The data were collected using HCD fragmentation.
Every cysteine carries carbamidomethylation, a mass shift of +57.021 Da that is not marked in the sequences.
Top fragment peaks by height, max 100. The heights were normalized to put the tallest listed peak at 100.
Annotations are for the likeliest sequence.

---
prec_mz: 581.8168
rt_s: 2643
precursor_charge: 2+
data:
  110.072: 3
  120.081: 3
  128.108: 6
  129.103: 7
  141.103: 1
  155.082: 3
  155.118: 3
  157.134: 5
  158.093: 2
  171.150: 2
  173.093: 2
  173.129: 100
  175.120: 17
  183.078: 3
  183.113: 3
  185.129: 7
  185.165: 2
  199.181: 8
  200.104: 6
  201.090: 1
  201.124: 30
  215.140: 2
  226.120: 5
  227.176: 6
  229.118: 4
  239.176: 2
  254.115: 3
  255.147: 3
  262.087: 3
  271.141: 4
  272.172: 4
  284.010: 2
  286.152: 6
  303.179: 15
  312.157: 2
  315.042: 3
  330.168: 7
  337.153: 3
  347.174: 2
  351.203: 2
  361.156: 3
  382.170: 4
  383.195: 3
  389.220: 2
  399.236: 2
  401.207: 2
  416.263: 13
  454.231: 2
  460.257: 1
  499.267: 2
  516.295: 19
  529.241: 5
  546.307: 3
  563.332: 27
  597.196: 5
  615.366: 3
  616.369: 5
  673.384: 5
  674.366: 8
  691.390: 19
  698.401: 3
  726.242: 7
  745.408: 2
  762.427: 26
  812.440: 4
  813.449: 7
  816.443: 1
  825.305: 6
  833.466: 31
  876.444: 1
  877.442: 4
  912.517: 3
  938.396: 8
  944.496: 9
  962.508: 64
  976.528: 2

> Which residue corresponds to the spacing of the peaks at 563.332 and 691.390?
The match is glutamine (Q): gap 128.058, residue mass 128.059.

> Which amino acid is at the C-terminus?
R, arginine.

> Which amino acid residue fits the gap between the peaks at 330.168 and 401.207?
Between the peaks lies a gap of 71.039, matching alanine (A), for which the residue mass is 71.037.

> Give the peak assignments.
173.129 [a2], 962.508 [y8], 833.466 [y7], 201.124 [b2], 563.332 [y4], 762.427 [y6], 691.390 [y5], 175.120 [y1], 303.179 [y2], 416.263 [y3], 944.496 [y8-H2O], 674.366 [y5-NH3], 330.168 [b3], 200.104 [int AQ], 286.152 [y2-NH3], 271.141 [int AAQ], 229.118 [int VE], 120.081 [Imm-F], 546.307 [y4-NH3], 183.113 [b2-H2O], 383.195 [b4-H2O], 158.093 [y1-NH3], 312.157 [b3-H2O], 745.408 [y6-NH3], 399.236 [y3-NH3], 454.231 [b5-H2O], 401.207 [b4], 389.220 [int QFI], 347.174 [int AQF], 816.443 [y7-NH3], 460.257 [int AQFI]

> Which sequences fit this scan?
{"TVEAAQFIQR": "99%"}

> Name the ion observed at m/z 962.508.
The peak at m/z 962.508 is the ion y8, which here means the last 8 residues (EAAQFIQR), charge 1+.

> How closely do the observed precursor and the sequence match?
From the calculated m/z, 581.8144, an error of +4.1 ppm follows.

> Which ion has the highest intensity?
m/z 173.129 is assigned as a2, that is, the first 2 residues (TV), charge 1+, minus CO.

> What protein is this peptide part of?
Steryl-sulfatase (STS, P08842), residues 265 to 274.